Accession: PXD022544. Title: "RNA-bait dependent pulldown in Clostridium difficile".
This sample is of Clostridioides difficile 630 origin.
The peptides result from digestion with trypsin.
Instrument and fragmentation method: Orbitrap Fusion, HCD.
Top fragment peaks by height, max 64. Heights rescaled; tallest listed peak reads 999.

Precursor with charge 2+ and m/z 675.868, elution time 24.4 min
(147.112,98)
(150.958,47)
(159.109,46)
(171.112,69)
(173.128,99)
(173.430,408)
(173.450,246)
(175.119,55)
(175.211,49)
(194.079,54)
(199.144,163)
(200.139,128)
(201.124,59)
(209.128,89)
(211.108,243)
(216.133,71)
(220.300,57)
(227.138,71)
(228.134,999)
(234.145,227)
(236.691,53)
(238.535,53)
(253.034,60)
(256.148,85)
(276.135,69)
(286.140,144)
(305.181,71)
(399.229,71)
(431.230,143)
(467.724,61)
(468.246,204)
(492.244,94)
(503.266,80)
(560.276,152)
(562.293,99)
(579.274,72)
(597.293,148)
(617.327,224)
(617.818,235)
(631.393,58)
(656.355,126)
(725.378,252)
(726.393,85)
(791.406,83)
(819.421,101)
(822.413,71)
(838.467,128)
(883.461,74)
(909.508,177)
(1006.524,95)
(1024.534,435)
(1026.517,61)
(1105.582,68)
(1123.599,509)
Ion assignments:
y1 +K	147.11
y2 +S	234.15
y3 +A	305.18
y4 +Y	468.25
y5 +E	597.29
y6 +K	725.38
y7 +L	838.47
y8 +A	909.51
y9 +D	1024.53
y10 +V	1123.60
y10²⁺	562.29
b2 +VQ	228.13
y2-H2O	216.13
y5-H2O	579.27
y9-H2O	1006.52
y10-H2O	1105.58
y11-H2O²⁺	617.33
y11-NH3²⁺	617.82
b2-NH3	211.11
a2	200.14
VDA internal	286.14
KEYA internal	492.24
Sequences that fit:
* VQVDALKEYASK - near certain
Theoretical neutral mass: 1349.7191 Da
Explained intensity: 61%
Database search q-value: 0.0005
Species: Clostridioides difficile
Residues the ladder does not order: V1-Q2